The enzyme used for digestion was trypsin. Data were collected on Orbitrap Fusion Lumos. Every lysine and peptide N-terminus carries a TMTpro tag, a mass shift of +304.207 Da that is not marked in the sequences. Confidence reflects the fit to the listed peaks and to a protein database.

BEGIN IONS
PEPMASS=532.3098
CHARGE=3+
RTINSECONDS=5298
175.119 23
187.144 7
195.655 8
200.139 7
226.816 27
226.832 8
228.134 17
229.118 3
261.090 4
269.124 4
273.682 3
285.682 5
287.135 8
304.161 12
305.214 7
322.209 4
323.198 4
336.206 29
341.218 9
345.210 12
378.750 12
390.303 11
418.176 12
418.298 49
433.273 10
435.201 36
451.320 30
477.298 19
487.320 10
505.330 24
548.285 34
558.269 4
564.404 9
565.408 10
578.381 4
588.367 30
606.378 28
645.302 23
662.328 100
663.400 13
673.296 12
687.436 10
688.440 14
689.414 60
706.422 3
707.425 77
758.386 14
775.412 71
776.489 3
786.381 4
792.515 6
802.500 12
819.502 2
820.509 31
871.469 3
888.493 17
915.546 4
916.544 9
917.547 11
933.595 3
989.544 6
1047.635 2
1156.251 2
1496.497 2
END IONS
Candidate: ISTTLLNLMER (prob. 0.99)
Mods: only the fixed ones
Formula: C63[13C]7H124N16[15N]2O21S
Bonds covered: 10 of 10
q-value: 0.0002
Residues whose order the peaks leave open: none
What each peak is: 662.328 [y5] | 707.425 [b4] | 775.412 [y6] | 689.414 [b4-H2O] | 418.298 [b1] | 435.201 [y3] | 548.285 [y4] | 820.509 [b5] | 588.367 [b3-H2O] | 606.378 [b3] | 505.330 [b2] | 175.119 [y1] | 645.302 [y5-NH3] | 888.493 [y7] | 228.134 [internal LN] | 758.386 [y6-NH3] | 802.500 [b5-H2O] | 418.176 [y3-NH3] | 304.161 [y2] | 390.303 [a1] | 487.320 [b2-H2O] | 341.218 [internal LLN] | 287.135 [y2-NH3] | 200.139 [internal LN-CO] | 305.214 [cleaved tag] | 792.515 [a5] | 989.544 [y8] | 261.090 [internal ME] | 578.381 [a3] | 933.595 [b6] | 871.469 [y7-NH3] | 1047.635 [b7]